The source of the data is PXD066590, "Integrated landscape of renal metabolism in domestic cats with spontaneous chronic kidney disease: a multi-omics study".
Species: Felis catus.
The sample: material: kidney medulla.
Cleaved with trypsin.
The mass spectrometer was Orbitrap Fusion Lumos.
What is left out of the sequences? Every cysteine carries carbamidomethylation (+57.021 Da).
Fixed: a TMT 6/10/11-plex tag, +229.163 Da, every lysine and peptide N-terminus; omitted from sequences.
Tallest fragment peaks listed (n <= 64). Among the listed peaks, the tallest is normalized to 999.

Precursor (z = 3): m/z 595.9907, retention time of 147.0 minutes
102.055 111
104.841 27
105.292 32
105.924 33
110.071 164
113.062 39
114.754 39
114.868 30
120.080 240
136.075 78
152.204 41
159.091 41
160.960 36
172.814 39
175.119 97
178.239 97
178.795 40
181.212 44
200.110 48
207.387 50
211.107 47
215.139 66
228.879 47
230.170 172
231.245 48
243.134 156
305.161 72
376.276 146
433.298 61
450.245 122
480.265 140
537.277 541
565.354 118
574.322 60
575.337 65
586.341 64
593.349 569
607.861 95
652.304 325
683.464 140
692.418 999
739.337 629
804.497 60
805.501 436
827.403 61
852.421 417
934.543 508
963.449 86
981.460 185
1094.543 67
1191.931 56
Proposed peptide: YSLVLELSDSGAFR - confident
Order taken from the database: Y1-S2, G11-F13
Assigned peaks:
* 175.119 = y1
* 450.245 = y4
* 537.277 = y5
* 652.304 = y6
* 739.337 = y7
* 852.421 = y8
* 981.460 = y9
* 1094.543 = y10
* 480.265 = b2
* 593.349 = b3
* 692.418 = b4
* 805.501 = b5
* 934.543 = b6
* 305.161 = y2-NH3
* 963.449 = y9-H2O
* 575.337 = b3-H2O
* 565.354 = a3
* 215.139 = LE-CO internal
* 243.134 = LE internal
* 102.055 = immonium E
* 120.080 = immonium F
* 136.075 = immonium Y
* 230.170 = whole tag